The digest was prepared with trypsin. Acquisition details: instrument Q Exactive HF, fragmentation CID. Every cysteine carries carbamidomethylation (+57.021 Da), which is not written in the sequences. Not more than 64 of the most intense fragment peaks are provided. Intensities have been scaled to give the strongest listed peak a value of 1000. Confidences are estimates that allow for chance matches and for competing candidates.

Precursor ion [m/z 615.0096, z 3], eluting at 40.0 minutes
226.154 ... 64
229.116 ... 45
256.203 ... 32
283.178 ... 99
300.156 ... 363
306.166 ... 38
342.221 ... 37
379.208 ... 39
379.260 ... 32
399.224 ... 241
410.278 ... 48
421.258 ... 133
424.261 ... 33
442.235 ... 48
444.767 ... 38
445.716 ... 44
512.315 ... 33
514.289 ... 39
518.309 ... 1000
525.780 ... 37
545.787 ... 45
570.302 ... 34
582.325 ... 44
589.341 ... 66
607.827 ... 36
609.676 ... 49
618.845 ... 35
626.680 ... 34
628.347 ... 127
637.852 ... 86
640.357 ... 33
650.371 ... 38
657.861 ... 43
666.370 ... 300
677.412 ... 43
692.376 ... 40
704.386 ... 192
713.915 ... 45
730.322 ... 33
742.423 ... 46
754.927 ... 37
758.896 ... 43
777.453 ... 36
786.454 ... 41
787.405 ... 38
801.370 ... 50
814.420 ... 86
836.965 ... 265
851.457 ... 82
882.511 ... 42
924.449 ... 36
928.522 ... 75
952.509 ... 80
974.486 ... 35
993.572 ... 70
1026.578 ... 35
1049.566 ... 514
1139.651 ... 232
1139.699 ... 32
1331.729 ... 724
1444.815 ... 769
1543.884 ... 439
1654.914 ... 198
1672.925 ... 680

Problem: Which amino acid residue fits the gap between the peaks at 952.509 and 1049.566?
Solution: The gap amounts to 97.057; the matching residue is proline (P) at residue mass 97.053.

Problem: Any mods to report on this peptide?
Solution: No, there is none to report.

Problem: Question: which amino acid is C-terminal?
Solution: R, that is, arginine.

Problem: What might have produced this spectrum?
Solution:
#1 GLEVLGPKPTFWPVFR, firm, 99%

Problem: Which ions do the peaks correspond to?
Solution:
226.154  int(PK)
283.178  int(GPK)
300.156  b3
399.224  b4
421.258  y3
512.315  b5
518.309  y4
637.852  y10^2+
657.861  y11-17^2+
704.386  y5
777.453  b8-17
836.965  y14^2+
851.457  y6
952.509  y7
1049.566  y8
1139.651  b11
1331.729  y11
1444.815  y12
1543.884  y13
1654.914  y14-18
1672.925  y14

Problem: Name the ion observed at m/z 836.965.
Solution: Peak at m/z 836.965, assigned y14^2+: the last 14 residues (EVLGPKPTFWPVFR), charge 2+.

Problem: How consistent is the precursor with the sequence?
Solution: Calculated m/z 615.0137 implies an error of -6.6 ppm.

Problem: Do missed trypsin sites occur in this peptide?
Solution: None.

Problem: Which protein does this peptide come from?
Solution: Cullin-7 (Cul7, Q8VE73), residues 942 to 957.